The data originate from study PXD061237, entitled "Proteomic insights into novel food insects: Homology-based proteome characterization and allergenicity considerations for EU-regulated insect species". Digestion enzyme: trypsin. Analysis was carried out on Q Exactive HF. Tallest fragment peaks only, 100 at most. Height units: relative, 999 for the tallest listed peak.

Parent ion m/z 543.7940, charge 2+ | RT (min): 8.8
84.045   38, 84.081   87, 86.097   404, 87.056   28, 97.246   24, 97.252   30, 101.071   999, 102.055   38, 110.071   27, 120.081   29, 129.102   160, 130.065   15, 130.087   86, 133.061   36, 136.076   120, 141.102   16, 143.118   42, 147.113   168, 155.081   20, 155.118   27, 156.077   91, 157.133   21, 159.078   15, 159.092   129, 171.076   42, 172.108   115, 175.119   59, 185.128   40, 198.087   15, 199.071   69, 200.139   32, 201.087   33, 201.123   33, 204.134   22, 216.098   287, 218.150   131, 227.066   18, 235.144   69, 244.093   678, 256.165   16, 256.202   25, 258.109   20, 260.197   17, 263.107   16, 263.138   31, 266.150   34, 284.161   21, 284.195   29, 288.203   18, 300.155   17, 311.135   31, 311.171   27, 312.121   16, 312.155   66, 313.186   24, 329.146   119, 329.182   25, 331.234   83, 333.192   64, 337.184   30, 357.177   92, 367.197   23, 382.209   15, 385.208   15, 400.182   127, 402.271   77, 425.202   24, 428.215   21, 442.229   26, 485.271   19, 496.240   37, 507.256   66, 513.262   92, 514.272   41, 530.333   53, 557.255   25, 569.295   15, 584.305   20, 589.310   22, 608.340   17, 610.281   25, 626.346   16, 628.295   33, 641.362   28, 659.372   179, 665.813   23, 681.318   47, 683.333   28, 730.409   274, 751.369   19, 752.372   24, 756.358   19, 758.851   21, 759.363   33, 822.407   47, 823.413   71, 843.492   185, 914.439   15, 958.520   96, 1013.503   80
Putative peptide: (cam)-ADLAEQAIAK
Posterior probability: 85%
Theoretical neutral mass: 1085.5717 Da | Intensity explained: 67% | Backbone bonds with an ion: 9 of 9 | Observed mass: 1085.573 Da | Order not fixed by the main ion series: none
Annotation:
84.045  imm E-H2O
84.081  imm K-NH3
86.097  imm L/I
101.071  a1+
102.055  imm E
129.102  y1-H2O+
130.087  y1-NH3+
147.113  y1+
157.133  internal LA-CO
185.128  internal LA
200.139  y2-H2O+
201.087  internal AE
201.123  y2-NH3+
216.098  a2+
218.150  y2+
244.093  b2+
256.165  internal AIA
258.109  internal EQ
300.155  internal DLA
311.135  internal AEQ-H2O
313.186  internal QAI
329.146  internal AEQ
329.182  a3+
331.234  y3+
357.177  b3+
400.182  internal AEQA
402.271  y4+
428.215  b4+
442.229  internal LAEQ
530.333  y5+
557.255  b5+
641.362  y6-H2O+
659.372  y6+
730.409  y7+
756.358  b7+
843.492  y8+
958.520  y9+